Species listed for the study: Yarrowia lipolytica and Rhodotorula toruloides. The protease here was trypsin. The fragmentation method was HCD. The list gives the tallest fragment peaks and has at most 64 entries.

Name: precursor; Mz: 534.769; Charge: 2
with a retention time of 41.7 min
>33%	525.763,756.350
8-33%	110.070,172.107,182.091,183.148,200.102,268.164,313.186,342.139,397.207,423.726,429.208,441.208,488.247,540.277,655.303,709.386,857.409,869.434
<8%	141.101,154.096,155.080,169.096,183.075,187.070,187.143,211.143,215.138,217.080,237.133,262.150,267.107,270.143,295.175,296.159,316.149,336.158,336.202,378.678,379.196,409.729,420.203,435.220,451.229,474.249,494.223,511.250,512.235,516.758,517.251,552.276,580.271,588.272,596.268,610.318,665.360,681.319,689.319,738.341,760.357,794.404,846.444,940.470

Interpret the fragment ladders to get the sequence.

The precursor, m/z 534.769 with charge state 2+, has neutral mass 1067.523 Da.

Take water plus a proton (19.018) as the start and read the y series from the C-terminus:
y? 342.139: +323.121 = a mass that would fit H + W
y? 441.208: +99.069 = V
y? 540.277: +99.069 = V
y? 655.303: +115.026 = D
y? 756.350: +101.047 = T
y? 869.434: +113.084 = L/I
y? 940.470: +71.036 = A
Gap from the last y ion to MH+: 128.06 = Q

For the b series, read from the N-terminus and start from a proton (1.007):
b2 200.102: +199.095 = a mass that would fit A + Q
b3 313.186: +113.084 = L/I

Result: QALTDVV[gap 323.121], incomplete where a mass is shown. I and L are not distinguished.

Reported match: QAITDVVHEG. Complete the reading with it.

323.121: HEG, 323.123 by calculation
Total: 1067.525 Da calculated, 1067.523 Da from the precursor.

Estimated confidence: 99%
Marked peaks:
342.14  y3 +HEG
441.21  y4 +V
540.28  y5 +V
655.30  y6 +D
756.35  y7 +T
378.68  y7^2+
869.43  y8 +I
435.22  y8^2+
940.47  y9 +A
200.10  b2 +QA
313.19  b3 +I
187.07  y2-H2O
738.34  y7-H2O
182.09  b2-H2O
183.08  b2-NH3
295.18  b3-H2O
296.16  b3-NH3
397.21  b4-NH3
511.25  b5-H2O
512.24  b5-NH3
610.32  b6-H2O
709.39  b7-H2O
846.44  b8-H2O
423.73  b8-H2O^2+
488.25  b9-H2O^2+
172.11  a2
525.76  precursor-H2O^2+
187.14  internal IT-CO
215.14  internal IT
217.08  internal TD
237.13  internal VH
267.11  internal HE
316.15  internal TDV
336.20  internal VVH
451.23  internal DVVH
110.07  immonium H